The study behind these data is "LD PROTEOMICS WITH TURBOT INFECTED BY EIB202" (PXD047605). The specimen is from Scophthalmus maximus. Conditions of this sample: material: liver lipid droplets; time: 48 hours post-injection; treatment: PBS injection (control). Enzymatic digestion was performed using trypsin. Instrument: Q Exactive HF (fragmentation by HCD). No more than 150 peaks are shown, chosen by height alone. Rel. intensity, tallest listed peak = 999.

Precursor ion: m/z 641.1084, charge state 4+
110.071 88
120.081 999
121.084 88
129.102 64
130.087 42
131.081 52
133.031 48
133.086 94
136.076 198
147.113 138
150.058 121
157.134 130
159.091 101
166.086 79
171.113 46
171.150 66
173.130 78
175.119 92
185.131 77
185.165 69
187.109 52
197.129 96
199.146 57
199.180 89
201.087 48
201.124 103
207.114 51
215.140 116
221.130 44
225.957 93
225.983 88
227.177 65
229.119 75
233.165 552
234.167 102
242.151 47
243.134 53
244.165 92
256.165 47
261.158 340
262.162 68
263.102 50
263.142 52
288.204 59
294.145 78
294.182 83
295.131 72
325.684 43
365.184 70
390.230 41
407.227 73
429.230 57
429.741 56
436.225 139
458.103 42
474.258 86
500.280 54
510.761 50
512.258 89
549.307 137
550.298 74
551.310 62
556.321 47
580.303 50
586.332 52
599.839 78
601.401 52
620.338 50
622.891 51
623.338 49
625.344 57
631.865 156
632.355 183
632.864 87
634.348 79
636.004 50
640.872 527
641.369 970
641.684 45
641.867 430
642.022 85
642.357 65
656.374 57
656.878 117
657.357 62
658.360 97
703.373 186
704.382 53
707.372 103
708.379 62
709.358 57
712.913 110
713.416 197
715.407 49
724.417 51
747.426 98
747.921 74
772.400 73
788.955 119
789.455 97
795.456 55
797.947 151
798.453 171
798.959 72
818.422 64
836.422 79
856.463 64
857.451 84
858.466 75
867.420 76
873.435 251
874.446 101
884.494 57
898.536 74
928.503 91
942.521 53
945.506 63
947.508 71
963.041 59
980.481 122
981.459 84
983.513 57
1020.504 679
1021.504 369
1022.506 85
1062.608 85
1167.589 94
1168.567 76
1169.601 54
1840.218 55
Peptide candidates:
1) ILHADPSTLLHLISTLESALAAM(ox)K [near certain]
Modified residues: oxidation on M23
Theoretical neutral mass: 2560.3935 Da
Error: +4.3 ppm
Share of listed intensity explained: 15%
Backbone bonds with an ion: 13 of 23
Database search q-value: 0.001
Marked peaks: Imm-H = 110.071, y1-H2O = 129.102, y1-NH3 = 130.087, y1 = 147.113, a2 = 199.180, b2 = 227.177, y2 = 294.145, y3 = 365.184, y4 = 436.225, y5 = 549.307, b5 = 550.298, b11++ = 599.839, y6 = 620.338, b12++ = 656.374, y7 = 707.372, y7 isotope = 708.379, b13++ = 712.913, b14-H2O++ = 747.426, b14-H2O++ isotope = 747.921, b15-H2O++ = 797.947, y15-H2O++ = 798.453, y15-H2O++ isotope = 798.959, y8-H2O = 818.422, y8 = 836.422